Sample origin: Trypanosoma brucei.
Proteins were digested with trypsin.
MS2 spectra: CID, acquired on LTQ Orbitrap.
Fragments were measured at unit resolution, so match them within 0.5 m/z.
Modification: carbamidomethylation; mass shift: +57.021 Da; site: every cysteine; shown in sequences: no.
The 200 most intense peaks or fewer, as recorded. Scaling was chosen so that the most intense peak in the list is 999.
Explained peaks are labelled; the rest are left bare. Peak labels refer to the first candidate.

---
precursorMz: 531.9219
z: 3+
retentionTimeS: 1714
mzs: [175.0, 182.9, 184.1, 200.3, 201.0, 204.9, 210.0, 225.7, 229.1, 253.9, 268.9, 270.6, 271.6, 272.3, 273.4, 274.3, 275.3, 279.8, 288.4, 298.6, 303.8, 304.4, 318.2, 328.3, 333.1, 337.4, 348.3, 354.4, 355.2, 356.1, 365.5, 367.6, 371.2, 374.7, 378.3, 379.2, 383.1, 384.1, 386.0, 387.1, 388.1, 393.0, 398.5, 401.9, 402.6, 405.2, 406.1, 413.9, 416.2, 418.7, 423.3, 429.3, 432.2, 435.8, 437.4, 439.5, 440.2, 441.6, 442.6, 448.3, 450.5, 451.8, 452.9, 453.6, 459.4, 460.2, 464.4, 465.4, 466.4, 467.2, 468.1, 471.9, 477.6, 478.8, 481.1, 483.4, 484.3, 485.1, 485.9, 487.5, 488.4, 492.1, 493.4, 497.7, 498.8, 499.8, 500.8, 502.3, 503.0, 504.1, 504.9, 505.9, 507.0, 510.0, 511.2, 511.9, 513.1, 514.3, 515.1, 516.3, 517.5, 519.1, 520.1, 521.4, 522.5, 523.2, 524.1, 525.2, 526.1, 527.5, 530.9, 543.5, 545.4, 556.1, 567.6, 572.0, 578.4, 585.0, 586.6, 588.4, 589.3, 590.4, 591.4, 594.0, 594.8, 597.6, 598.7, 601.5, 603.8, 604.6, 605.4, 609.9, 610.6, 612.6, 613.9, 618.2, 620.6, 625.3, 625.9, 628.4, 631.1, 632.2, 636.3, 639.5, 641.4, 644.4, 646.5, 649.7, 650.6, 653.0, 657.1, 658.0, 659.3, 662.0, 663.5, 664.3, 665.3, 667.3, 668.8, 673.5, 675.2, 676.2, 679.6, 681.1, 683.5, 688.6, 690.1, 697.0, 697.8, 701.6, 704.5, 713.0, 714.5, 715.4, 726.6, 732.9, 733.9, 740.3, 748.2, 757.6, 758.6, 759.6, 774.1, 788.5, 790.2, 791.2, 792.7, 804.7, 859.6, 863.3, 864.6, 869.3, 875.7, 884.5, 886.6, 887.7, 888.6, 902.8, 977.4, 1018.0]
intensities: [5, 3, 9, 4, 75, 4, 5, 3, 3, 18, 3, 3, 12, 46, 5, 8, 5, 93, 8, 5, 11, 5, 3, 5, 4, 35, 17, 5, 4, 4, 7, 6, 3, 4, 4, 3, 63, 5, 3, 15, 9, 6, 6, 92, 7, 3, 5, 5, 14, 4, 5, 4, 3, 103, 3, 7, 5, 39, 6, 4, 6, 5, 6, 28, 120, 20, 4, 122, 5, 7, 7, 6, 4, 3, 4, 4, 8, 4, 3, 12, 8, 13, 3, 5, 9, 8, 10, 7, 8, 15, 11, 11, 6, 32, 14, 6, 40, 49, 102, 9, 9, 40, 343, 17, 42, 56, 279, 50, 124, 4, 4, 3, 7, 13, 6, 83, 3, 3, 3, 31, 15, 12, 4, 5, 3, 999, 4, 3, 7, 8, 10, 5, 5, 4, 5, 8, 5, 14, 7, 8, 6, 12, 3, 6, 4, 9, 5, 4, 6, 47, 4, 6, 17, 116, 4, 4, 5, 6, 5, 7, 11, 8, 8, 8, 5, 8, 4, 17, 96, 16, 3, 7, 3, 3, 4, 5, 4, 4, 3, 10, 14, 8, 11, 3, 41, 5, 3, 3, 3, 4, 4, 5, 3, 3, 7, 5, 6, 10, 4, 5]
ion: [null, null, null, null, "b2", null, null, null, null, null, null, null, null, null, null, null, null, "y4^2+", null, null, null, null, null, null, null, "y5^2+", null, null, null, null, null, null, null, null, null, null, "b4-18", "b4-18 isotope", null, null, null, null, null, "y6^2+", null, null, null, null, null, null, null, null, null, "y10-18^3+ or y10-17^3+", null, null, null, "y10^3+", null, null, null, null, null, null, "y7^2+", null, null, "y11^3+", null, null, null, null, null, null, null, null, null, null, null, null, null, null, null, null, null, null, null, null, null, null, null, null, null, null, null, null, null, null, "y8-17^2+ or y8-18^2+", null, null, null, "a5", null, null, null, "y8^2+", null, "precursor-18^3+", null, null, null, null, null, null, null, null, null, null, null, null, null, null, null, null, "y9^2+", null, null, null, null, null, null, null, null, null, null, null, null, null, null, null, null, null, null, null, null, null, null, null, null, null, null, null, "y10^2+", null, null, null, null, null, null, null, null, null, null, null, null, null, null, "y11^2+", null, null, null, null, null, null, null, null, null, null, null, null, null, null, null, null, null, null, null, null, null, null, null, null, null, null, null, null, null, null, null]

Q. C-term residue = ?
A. That is arginine (R).

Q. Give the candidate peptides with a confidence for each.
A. EAAEFEDEDRKVR, 0.99

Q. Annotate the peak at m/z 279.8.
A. The signal at m/z 279.8 is annotated y4^2+: the last 4 residues (RKVR), charge 2+.

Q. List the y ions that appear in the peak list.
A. y4, y5, y6, y7, y8, y9, y10 and y11.

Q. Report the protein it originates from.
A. Glucose-regulated protein 78, putative (Tb11.02.5450, Q384Q5), residues 547 to 559.

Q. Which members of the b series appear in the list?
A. b2.